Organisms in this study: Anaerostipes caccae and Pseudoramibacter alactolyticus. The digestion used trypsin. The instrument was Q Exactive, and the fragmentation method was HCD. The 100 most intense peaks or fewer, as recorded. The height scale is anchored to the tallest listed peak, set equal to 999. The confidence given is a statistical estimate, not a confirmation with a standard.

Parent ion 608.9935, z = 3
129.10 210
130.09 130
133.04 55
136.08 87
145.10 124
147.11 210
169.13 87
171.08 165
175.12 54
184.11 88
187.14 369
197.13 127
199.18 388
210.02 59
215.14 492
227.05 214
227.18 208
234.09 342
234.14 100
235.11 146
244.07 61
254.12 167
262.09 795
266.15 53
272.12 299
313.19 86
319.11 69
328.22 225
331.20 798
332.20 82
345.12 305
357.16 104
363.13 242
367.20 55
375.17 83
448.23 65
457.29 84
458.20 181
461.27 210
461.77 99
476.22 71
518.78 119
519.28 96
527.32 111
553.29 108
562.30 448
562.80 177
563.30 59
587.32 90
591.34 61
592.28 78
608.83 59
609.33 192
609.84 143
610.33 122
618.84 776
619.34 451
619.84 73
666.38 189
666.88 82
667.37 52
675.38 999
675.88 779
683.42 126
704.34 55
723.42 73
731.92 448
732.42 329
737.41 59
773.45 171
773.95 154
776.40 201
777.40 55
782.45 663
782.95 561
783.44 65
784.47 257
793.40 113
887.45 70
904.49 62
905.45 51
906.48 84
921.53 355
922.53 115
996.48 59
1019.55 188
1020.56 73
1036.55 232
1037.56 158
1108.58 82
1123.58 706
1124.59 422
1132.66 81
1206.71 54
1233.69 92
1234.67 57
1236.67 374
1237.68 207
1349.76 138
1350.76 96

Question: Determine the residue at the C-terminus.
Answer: Residue: lysine (K).

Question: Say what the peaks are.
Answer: {"147.11": "y1+", "234.14": "y2+", "331.20": "y3+", "527.32": "y5+", "683.42": "y6+", "784.47": "y7+", "921.53": "y8+", "461.27": "y8++", "1036.55": "y9+", "518.78": "y9++", "1123.58": "y10+", "562.30": "y10++", "1236.67": "y11+", "618.84": "y11++", "1349.76": "y12+", "675.38": "y12++", "731.92": "y13++", "782.45": "y14++", "262.09": "b2+", "363.13": "b3+", "476.22": "b4+", "129.10": "y1-H2O+", "130.09": "y1-NH3+", "313.19": "y3-H2O+", "553.29": "y10-H2O++", "244.07": "b2-H2O+", "345.12": "b3-H2O+", "458.20": "b4-H2O+", "234.09": "a2+", "448.23": "a4+", "169.13": "internal PV-CO", "187.14": "internal TI-CO", "197.13": "internal PV", "199.18": "internal II-CO", "215.14": "internal TI", "227.18": "internal II", "328.22": "internal TII", "357.16": "internal C[+57.0215]TI-H2O", "375.17": "internal C[+57.0215]TI", "133.04": "imm(C(cam))", "332.20": "y3+ M+1", "461.77": "y8++ M+1", "519.28": "y9++ M+1", "562.80": "y10++ M+1", "563.30": "y10++ M+2", "619.34": "y11++ M+1", "619.84": "y11++ M+2", "675.88": "y12++ M+1", "732.42": "y13++ M+1", "782.95": "y14++ M+1", "922.53": "y8+ M+1", "1124.59": "y10+ M+1", "1237.68": "y11+ M+1", "1350.76": "y12+ M+1"}

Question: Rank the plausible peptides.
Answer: TC[+57.0215]TIIISDHTRPVPSK
Confidence: 99%

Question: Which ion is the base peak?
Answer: m/z 675.38: y12++, the last 12 residues (IISDHTRPVPSK), charge 2+.

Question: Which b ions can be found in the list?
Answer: b2, b3 and b4.

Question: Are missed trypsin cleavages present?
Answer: There are none.

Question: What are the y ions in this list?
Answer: y1, y2, y3, y5, y6, y7, y8, y9, y10, y11, y12, y13 and y14.